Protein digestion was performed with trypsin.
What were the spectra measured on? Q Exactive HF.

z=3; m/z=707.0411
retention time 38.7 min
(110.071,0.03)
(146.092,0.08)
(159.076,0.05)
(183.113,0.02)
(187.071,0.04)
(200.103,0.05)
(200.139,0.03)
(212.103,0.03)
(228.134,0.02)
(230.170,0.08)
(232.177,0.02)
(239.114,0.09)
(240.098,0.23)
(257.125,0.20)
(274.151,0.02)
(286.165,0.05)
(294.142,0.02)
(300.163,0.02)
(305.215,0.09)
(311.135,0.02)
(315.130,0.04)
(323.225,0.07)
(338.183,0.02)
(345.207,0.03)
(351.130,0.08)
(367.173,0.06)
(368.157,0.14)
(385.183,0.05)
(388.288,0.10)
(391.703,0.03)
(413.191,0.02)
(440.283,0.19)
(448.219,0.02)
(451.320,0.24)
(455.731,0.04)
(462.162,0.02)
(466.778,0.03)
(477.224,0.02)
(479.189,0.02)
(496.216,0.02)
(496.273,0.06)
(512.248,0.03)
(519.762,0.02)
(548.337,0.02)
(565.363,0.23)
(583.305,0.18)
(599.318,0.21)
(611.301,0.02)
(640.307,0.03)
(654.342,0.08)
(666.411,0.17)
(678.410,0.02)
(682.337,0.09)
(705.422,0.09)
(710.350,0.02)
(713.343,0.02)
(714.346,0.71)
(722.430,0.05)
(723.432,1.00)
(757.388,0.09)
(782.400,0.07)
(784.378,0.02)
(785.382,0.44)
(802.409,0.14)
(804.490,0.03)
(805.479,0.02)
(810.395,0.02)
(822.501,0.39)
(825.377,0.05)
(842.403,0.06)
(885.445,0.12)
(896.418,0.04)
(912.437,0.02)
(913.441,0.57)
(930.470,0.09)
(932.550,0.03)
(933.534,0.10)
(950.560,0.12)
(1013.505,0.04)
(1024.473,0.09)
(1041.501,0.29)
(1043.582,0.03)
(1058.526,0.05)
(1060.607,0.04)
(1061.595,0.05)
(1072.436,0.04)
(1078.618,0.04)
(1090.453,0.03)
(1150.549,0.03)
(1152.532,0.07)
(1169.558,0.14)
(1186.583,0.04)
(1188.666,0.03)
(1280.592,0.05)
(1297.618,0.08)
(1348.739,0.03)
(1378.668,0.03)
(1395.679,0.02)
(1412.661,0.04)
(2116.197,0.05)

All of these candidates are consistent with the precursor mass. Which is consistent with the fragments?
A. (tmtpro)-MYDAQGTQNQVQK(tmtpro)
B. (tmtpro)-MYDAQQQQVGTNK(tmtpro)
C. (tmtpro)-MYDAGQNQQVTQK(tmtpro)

B, peptide (tmtpro)-MYDAQQQQVGTNK(tmtpro).

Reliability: confident
Peak annotations:
ion	m/z
internal-GT	159.08
internal-DA	187.07
internal-AQ	200.10
internal-QV-CO	200.14
internal-QV	228.13
internal-QQ	257.13
tag ion	305.22
internal-DAQ	315.13
internal-QQQ	385.18
y1	451.32
y6-H2O(2+)	466.78
y2-NH3	548.34
y2	565.36
b2	599.32
y3	666.41
y4-H2O	705.42
b3	714.35
y4	723.43
a4	757.39
b4	785.38
y5-H2O	804.49
y5-NH3	805.48
y5	822.50
a5	885.45
b5-NH3	896.42
b5	913.44
y6-H2O	932.55
y6-NH3	933.53
y6	950.56
a6	1013.51
b6-NH3	1024.47
b6	1041.50
y7-H2O	1060.61
y7-NH3	1061.60
y7	1078.62
b7-NH3	1152.53
b7	1169.56
y8-H2O	1188.67
b8-NH3	1280.59
b8	1297.62
b9-H2O	1378.67